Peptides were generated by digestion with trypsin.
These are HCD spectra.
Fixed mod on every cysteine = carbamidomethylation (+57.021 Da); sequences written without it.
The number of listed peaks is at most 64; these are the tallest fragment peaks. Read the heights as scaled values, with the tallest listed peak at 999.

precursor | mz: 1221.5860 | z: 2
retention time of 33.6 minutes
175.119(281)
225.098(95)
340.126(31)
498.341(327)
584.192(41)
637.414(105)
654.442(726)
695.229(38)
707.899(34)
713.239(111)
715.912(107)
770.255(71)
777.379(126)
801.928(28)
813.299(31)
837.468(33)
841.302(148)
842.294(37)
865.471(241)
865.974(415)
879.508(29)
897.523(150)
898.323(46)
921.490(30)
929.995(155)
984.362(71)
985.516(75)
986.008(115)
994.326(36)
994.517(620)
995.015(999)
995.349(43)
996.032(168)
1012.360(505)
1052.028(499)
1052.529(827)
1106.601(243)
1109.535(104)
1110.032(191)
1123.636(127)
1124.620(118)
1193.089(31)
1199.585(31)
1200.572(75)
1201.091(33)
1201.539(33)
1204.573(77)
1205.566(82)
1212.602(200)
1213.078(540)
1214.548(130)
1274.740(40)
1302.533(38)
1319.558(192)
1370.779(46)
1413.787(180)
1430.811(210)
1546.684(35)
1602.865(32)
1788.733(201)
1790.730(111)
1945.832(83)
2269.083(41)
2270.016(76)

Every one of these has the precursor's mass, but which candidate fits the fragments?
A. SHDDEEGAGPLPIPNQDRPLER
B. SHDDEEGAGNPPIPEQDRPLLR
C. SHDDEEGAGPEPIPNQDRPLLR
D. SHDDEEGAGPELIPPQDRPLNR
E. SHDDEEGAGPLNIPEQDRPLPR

B, which is SHDDEEGAGNPPIPEQDRPLLR.

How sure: confident
Identified fragments:
y(1)	175.119
b(2)	225.098
b(3)	340.126
y(4)	498.341
b(5)	584.192
y(5)-NH3	637.414
y(5)	654.442
b(6)-H2O	695.229
b(6)	713.239
y(12)^2+	715.912
b(7)	770.255
a(8)	813.299
b(8)	841.302
y(16)^2+	865.471
y(16)^2+ 13C	865.974
y(7)-H2O	879.508
y(7)	897.523
b(9)	898.323
y(17)-NH3^2+	921.490
y(17)^2+	929.995
a(10)	984.362
y(18)-H2O^2+	985.516
y(18)-NH3^2+	986.008
y(18)^2+	994.517
y(18)^2+ 13C	995.015
b(10)-NH3	995.349
b(10)	1012.360
y(19)^2+	1052.028
y(19)^2+ 13C	1052.529
y(9)-NH3	1106.601
y(20)^2+	1109.535
y(20)^2+ 13C	1110.032
y(9)	1123.636
precursor-NH3^2+	1213.078
b(13)-NH3	1302.533
b(13)	1319.558
y(12)-NH3	1413.787
y(12)	1430.811
b(17)	1788.733